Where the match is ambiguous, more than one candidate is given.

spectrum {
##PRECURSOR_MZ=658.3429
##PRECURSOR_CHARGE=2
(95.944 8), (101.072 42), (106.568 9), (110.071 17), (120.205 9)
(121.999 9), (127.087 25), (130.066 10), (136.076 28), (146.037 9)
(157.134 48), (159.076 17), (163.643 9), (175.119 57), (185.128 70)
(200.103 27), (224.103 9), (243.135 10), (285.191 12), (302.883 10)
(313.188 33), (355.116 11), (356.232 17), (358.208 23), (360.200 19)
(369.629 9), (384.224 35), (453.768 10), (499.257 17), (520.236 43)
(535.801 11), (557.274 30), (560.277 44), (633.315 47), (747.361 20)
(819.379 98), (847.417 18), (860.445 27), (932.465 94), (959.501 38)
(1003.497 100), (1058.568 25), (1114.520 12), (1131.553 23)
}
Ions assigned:
ion	m/z
y1 +R	175.119
y3 +GQ	360.200
y4 +C[+57.0215]	520.236
y5 +L	633.315
y6 +E[+57.0215]	819.379
y7 +L	932.465
y8 +A	1003.497
y9 +Q	1131.553
b2 +IA	185.128
b3 +Q	313.188
b4 +A	384.224
y9-17	1114.520
y9-18^2+	557.274
a2	157.134
a3	285.191
a4	356.232
internal-AQ	200.103
Imm-Q	101.072
Best candidate: IAQALE[+57.0215]LC[+57.0215]GQR (90%)
Formula: C54H94N18O18S
Theoretical neutral mass: 1314.6714 Da
Intensity explained: 65%
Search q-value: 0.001
Organism: Pseudomonas aeruginosa
Neutral mass: 1314.671 Da

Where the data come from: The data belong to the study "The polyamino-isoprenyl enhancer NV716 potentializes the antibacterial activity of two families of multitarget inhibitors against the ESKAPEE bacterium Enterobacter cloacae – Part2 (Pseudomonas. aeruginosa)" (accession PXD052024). Species of origin: Pseudomonas aeruginosa BWHPSA046. The digestion used trypsin. Measured on Q Exactive Plus. Peaks come from MaxQuant's processed lists, in which most multiply charged fragments are given as 1+.